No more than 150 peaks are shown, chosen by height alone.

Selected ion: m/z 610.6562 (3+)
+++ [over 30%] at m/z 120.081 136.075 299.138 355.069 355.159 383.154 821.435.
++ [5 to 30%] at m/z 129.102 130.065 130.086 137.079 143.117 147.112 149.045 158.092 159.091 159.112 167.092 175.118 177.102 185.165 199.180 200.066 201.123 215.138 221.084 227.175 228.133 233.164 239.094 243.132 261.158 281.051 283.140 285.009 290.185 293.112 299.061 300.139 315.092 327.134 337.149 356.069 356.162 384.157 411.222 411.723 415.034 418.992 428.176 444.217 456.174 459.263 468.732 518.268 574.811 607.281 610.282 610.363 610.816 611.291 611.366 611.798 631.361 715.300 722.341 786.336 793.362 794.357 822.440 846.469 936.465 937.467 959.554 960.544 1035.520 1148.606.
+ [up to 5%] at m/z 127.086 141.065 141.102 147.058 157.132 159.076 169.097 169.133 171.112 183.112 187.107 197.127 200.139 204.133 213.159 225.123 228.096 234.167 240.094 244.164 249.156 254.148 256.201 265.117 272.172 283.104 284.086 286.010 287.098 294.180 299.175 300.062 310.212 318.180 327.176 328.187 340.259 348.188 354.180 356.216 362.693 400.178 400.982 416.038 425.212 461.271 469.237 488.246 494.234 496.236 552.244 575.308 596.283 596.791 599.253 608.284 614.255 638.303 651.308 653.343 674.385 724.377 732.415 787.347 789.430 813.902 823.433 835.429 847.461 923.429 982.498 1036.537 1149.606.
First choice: YYEIILVDPAH(cam)NAVR
Match probability: 90%
PTMs: carbamidomethylation on H11
Calculated mass: 1828.9472 Da
Share of listed intensity explained: 28%
Bond coverage: 11 of 14
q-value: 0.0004
Order taken from the database: N12-V14
Fragment ions:
ion	m/z
immonium Y	136.075
immonium Y M+1	137.079
y1-NH3	158.092
y1	175.118
a2	299.138
a2 M+1	300.139
b2	327.134
y5 2+	327.176
internal LVD	328.187
internal IIL	340.259
y6-NH3 2+	354.180
internal EII	356.216
y6 2+	362.693
y7 2+	411.222
y7 2+ M+1	411.723
a3	428.176
b3	456.174
y4	459.263
y8 2+	468.732
y8 2+ M+1	469.237
y9 2+	518.268
y10 2+	574.811
y10 2+ M+1	575.308
y11 2+	631.361
y5	653.343
y6	724.377
y7	821.435
y7 M+1	822.440
y8	936.465
y8 M+1	937.467
y9	1035.520
y10	1148.606
y10 M+1	1149.606

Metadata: Taxon: Arabidopsis thaliana. Experimental condition: material: anthers; time: flower stage 12-15; extract: immunoprecipitate. Digestion was done with trypsin. The mass spectrometer used was LTQ, with HCD as the fragmentation method.